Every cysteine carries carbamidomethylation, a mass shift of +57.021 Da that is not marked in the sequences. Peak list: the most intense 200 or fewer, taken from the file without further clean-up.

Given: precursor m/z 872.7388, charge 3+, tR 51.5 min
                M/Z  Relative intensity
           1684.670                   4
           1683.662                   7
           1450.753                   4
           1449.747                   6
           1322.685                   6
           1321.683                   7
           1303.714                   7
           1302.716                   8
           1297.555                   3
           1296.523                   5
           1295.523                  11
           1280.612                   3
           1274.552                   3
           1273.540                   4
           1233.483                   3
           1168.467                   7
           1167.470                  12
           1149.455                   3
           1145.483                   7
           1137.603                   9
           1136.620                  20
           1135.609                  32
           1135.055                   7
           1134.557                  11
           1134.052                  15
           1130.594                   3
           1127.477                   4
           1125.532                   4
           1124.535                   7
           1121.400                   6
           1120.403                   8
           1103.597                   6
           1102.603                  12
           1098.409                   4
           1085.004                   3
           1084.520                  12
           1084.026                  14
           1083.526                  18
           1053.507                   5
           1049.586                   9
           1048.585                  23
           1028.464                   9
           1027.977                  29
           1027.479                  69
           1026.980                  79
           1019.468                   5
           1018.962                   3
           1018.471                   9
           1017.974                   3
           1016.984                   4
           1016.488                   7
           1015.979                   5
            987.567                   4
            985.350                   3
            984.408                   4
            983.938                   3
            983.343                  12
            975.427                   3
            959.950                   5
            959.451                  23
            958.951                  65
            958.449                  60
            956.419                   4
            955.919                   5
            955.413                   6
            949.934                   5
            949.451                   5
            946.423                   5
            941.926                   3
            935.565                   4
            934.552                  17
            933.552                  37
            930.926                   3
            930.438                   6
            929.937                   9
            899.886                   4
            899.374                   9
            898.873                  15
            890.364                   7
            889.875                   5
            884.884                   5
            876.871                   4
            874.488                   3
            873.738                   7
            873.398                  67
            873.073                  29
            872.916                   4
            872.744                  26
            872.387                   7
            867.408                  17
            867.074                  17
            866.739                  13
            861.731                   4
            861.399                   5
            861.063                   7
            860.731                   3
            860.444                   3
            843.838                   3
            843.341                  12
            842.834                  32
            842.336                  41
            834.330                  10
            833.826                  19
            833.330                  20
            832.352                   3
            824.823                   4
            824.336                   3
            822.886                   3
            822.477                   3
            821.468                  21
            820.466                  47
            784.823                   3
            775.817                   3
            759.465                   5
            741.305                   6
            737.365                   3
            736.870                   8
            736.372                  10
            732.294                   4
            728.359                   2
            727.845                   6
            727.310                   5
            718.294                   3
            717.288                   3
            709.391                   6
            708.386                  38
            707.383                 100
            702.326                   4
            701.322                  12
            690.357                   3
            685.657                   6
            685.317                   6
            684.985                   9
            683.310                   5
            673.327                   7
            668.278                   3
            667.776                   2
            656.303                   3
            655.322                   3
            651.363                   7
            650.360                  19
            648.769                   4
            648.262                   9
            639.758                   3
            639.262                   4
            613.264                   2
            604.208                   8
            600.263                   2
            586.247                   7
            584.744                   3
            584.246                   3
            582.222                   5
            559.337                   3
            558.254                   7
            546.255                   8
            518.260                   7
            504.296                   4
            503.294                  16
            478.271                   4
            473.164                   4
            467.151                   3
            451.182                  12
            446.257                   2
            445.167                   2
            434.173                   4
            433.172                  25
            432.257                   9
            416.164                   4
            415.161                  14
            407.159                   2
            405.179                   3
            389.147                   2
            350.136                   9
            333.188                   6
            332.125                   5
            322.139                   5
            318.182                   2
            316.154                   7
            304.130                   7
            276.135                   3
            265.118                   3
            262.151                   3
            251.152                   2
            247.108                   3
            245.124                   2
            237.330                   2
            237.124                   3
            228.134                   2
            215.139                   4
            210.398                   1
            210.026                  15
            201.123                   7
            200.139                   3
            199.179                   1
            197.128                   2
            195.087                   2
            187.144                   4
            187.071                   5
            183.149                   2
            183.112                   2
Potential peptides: {"EGYTIHGNTGDQWSDLLGFAVASR + a sodium ion in place of a proton (+21.982 Da) (site open)": 0.90}
Ion assignments:
y(2) +SR 262.151
y(3) +A 333.188
y(4) +V 432.257
y(5) +A 503.294
y(6) +F 650.360
y(7) +G 707.383
y(8) +L 820.466
y(9) +L 933.552
y(10) +D 1048.585
y(11) +S 1135.609
y(12) +W 1321.683
y(13) +Q 1449.747
y(17)(2+) 929.937
y(18)(2+) +G 958.449
y(19)(2+) +H 1026.980
y(20)(2+) +I 1083.526
y(21)(2+) +T 1134.052
b(2) +EG 187.071
b(3) +Y 350.136
b(4) +T 451.182
b(6) +IH 701.322
b(11) 1167.470
b(12) +Q 1295.523
b(12)(2+) 648.262
b(13)(2+) +W 741.305
b(14)(2+) +S 784.823
b(15) +D 1683.662
b(15)(2+) 842.336
b(16)(2+) +L 898.873
b(17)(2+) +L 955.413
b(18)(2+) +G 983.938
y(2)-NH3 245.124
y(7)-NH3 690.357
y(18)-H2O(2+) 949.451
y(18)-NH3(2+) 949.934
y(19)-H2O(2+) 1017.974
y(19)-NH3(2+) 1018.471
b(3)-H2O 332.125
b(4)-H2O 433.172
b(5)-H2O 546.255
b(6)-H2O 683.310
b(11)-H2O 1149.455
b(12)-H2O(2+) 639.262
b(13)-H2O(2+) 732.294
b(14)-H2O(2+) 775.817
b(15)-H2O(2+) 833.330
b(16)-H2O(2+) 889.875
b(16)-NH3(2+) 890.364
b(17)-H2O(2+) 946.423
b(18)-NH3(2+) 975.427
a(3) 322.139
a(6) 673.327
p-H2O(3+) 866.739
p(3+) 872.744
int(TI-CO) 187.144
int(HG) 195.087
int(TI-H2O) 197.128
int(TI) 215.139
int(YT-CO) 237.124
int(YT-H2O) 247.108
int(IH) 251.152
int(YT) 265.118
int(GFA) 276.135
int(LGF) 318.182
int(WSD) 389.147
b(4)-H2O 13C 434.173
y(5) 13C 504.296
b(12)(2+) 13C 648.769
y(6) 13C 651.363
b(6) 13C 702.326
y(7) 13C 708.386
y(7) 13C2 709.391
y(8) 13C 821.468
y(8) 13C2 822.477
b(15)-H2O(2+) 13C 833.826
b(15)-H2O(2+) 13C2 834.330
b(15)(2+) 13C 842.834
b(15)(2+) 13C2 843.341
b(15)(2+) 13C3 843.838
p-H2O(3+) 13C 867.074
p-H2O(3+) 13C2 867.408
p(3+) 13C 873.073
b(16)(2+) 13C 899.374
y(17)(2+) 13C 930.438
y(9) 13C 934.552
b(17)(2+) 13C 955.919
b(17)(2+) 13C2 956.419
y(18)(2+) 13C 958.951
y(18)(2+) 13C2 959.451
y(18)(2+) 13C3 959.950
y(19)(2+) 13C 1027.479
y(19)(2+) 13C2 1027.977
y(10) 13C 1049.586
y(20)(2+) 13C 1084.026
y(20)(2+) 13C2 1084.520
y(21)(2+) 13C 1134.557
y(21)(2+) 13C2 1135.055
y(11) 13C 1136.620
b(11) 13C 1168.467
b(12) 13C 1296.523
y(12) 13C 1322.685
y(13) 13C 1450.753
b(15) 13C 1684.670

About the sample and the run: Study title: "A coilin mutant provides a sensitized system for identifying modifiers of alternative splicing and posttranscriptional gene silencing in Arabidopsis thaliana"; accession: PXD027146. The sample was taken from Arabidopsis thaliana. Conditions of this sample: strain: Col-0; material: seedlings; time: 2 weeks old. The sample was digested using trypsin. Mass spectrometer Q Exactive, fragmentation HCD.